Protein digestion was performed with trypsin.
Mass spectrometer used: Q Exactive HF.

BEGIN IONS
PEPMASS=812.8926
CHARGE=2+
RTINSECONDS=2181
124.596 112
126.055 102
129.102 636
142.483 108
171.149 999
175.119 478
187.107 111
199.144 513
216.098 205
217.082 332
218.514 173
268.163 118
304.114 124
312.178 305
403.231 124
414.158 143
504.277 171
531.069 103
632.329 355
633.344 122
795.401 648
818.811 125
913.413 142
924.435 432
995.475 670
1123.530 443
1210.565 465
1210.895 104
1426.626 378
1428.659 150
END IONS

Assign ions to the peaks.
- a2, 171.149
- y9, 995.475
- y7, 795.401
- b2, 199.144
- y1, 175.119
- y12, 1210.565
- y11, 1123.530
- y8, 924.435
- y14, 1426.626
- y6, 632.329
- SE internal, 217.082
- SGA internal, 216.098
- y4, 504.277
- SES internal, 304.114
- y3, 403.231
- b3-H2O, 268.163
- VS internal, 187.107

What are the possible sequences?
VVSESGAAEYGATVER (prob. 0.99)

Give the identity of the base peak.
m/z 171.149 corresponds to a2, i.e. the first 2 residues (VV), charge 1+, minus CO.